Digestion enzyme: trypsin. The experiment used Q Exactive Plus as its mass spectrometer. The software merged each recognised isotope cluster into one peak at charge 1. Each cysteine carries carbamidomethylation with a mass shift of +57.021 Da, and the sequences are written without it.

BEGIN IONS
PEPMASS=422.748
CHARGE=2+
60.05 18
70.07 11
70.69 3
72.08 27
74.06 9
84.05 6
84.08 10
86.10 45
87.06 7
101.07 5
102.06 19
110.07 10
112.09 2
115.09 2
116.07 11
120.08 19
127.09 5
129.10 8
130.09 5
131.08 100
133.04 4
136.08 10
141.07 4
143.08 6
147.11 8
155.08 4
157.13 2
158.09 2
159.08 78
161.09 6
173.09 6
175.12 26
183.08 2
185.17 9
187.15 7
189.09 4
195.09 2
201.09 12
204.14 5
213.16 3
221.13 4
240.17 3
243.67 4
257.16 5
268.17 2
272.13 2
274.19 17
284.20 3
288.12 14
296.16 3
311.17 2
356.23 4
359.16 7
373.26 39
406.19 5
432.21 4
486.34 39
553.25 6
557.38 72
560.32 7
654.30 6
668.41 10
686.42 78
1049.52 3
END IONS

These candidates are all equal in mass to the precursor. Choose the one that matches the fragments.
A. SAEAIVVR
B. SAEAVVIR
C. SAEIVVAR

A
The counts of b and y ions that match are 10 for A, 8 for B and 5 for C.

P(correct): 99%
Marked peaks:
ion	m/z
a1+	60.05
imm V	72.08
imm E-H2O	84.05
imm L/I	86.10
imm E	102.06
imm R-NH3	112.09
a2+	131.08
b2-H2O+	141.07
y1-NH3+	158.09
b2+	159.08
int(AE-CO)	173.09
y1+	175.12
int(AE-H2O)	183.08
int(IV-CO)	185.17
int(AE)	201.09
int(IV)	213.16
y4++	243.67
y2-NH3+	257.16
int(AEA)	272.13
y2+	274.19
int(AIV)	284.20
b3+	288.12
y3-NH3+	356.23
b4+	359.16
y3+	373.26
y4+	486.34
y5+	557.38
y6-H2O+	668.41
y6+	686.42